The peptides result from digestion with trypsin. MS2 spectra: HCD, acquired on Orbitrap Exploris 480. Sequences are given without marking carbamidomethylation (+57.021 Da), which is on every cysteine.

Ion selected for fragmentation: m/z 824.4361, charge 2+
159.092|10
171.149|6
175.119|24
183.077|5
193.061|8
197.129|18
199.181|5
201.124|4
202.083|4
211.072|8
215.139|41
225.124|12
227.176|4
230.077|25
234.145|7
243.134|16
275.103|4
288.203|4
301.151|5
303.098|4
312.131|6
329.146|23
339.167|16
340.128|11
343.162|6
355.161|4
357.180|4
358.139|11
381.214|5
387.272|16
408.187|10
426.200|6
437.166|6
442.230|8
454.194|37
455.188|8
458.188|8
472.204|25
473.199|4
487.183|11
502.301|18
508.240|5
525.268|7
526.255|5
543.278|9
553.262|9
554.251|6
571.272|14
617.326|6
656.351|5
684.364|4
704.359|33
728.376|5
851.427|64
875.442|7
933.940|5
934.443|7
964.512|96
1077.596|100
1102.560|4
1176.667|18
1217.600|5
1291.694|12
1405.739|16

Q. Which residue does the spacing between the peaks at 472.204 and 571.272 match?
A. It works out to 99.068, which fits valine (V) (residue mass 99.068).

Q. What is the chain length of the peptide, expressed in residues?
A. 14 residues in total.

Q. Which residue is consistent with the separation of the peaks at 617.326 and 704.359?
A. Gap 87.033: serine (S), residue mass 87.032.

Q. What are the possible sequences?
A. EINDVILFSDDVIR, 99%

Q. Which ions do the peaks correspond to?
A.
mz,ion
175.119,y1
288.203,y2
387.272,y3
502.301,y4
617.326,y5
704.359,y6
851.427,y7
964.512,y8
1077.596,y9
1176.667,y10
1291.694,y11
1405.739,y12
243.134,b2
357.180,b3
472.204,b4
571.272,b5
684.364,b6
225.124,b2-H2O
339.167,b3-H2O
454.194,b4-H2O
553.262,b5-H2O
554.251,b5-NH3
215.139,a2
543.278,a5
199.181,internal IL-CO
202.083,internal ND-CO
227.176,internal IL
230.077,internal ND
329.146,internal NDV
343.162,internal IND
442.230,internal INDV

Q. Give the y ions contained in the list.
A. y1, y2, y3, y4, y5, y6, y7, y8, y9, y10, y11 and y12.

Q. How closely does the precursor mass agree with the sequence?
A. +3.7 ppm, based on a calculated m/z of 824.4331.

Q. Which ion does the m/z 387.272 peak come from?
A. Peak at m/z 387.272, assigned y3: the last 3 residues (VIR), charge 1+.